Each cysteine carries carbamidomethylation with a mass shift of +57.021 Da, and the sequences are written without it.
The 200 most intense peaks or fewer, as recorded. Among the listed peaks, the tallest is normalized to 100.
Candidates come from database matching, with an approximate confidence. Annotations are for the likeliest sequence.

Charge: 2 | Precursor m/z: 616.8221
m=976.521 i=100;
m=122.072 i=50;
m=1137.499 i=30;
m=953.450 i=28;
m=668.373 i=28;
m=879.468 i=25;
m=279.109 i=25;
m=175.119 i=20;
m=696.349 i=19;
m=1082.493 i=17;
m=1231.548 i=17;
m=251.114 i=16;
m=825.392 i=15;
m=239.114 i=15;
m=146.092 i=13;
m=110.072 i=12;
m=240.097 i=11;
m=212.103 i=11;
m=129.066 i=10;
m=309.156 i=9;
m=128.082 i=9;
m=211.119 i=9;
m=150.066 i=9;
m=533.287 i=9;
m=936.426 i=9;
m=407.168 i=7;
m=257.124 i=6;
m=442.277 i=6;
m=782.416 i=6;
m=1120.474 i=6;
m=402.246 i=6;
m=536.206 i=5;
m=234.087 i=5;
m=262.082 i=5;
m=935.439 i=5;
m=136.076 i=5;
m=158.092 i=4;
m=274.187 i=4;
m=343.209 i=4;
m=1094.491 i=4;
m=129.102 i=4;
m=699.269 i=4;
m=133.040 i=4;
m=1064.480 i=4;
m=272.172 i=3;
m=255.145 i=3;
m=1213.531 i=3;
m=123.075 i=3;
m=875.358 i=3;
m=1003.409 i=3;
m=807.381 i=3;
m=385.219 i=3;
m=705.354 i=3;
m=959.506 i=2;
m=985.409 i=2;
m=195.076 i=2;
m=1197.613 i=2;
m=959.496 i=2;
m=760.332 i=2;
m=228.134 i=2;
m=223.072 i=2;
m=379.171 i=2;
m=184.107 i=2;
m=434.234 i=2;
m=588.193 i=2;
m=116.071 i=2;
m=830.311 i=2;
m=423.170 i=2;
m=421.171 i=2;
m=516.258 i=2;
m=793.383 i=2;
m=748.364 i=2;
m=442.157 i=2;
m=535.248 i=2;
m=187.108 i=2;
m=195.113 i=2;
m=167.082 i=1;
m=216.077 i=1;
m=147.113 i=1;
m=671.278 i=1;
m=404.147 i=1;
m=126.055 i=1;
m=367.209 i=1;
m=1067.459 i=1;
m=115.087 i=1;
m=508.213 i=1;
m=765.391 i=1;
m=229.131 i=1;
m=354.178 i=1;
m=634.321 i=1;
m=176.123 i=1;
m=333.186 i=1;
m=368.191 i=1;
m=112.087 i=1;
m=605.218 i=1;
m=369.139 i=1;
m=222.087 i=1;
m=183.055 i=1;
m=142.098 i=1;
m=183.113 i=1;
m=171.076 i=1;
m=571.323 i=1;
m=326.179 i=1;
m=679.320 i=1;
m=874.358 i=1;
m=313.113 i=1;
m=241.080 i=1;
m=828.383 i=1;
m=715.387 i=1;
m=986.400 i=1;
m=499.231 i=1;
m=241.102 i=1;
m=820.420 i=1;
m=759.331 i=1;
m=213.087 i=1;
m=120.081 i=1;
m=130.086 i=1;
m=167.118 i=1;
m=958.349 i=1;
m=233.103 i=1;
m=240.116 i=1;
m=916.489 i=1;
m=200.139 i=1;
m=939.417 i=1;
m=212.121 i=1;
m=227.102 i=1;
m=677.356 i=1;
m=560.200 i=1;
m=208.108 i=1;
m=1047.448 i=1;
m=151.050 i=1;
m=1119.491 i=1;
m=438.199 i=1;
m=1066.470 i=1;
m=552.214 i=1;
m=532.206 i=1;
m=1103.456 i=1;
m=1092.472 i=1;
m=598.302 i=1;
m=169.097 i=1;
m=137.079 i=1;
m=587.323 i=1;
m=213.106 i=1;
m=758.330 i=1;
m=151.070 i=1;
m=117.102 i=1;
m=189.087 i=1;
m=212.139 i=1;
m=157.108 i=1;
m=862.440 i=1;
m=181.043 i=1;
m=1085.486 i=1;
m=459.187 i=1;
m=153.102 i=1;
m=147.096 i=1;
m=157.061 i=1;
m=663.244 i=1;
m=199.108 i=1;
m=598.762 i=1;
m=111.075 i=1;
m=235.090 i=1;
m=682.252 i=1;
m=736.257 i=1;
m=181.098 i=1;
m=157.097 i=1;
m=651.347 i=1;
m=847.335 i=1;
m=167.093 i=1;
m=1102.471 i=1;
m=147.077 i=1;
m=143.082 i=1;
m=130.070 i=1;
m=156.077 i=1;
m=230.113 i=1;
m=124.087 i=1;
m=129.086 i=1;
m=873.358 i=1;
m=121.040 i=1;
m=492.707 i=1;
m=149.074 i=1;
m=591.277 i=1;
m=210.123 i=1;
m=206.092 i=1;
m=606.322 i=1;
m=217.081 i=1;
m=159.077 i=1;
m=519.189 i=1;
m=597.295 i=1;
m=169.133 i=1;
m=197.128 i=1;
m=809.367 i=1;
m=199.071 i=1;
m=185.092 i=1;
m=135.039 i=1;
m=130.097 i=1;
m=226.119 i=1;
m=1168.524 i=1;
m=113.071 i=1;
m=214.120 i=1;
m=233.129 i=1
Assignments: 175.12 -> y1 +R; 272.17 -> y2 +P; 343.21 -> y3 +A; 442.28 -> y4 +V; 571.32 -> y5 +E; 668.37 -> y6 +P; 782.42 -> y7 +N; 879.47 -> y8 +P; 976.52 -> y9 +P; 257.12 -> b2 +QQ; 354.18 -> b3 +P; 157.11 -> y1-18; 158.09 -> y1-17; 255.15 -> y2-17; 651.35 -> y6-17; 765.39 -> y7-17; 862.44 -> y8-17; 959.50 -> y9-17; 239.11 -> b2-18; 240.10 -> b2-17; 229.13 -> a2; 326.18 -> a3; 309.16 -> int PPN; 438.20 -> int PNPE; 535.25 -> int PPNPE; 634.32 -> int PPNPEV; 112.09 -> Imm-R-17; 176.12 -> y1 iso1; 240.12 -> b2-18 iso1; 241.10 -> b2-17 iso1
Best match: QQPPNPEVAPR, 0.99
Formula: C53H85N17O17 | Precursor mass error: -1.0 ppm | Backbone bonds with an ion: 9 of 10

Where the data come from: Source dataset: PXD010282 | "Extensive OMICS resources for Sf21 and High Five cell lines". Organisms in this study: Spodoptera frugiperda and Trichoplusia ni. Sample conditions: strain: Sf21; material: cells; extract: tryptic peptides, high pH reversed-phase prefractionated; method: MaxQuant Andromeda peak list, HCD FTMS. Cleavage enzyme: trypsin. These are deconvoluted peaks, so an ion of higher charge, the precursor included, can appear at its 1+ m/z.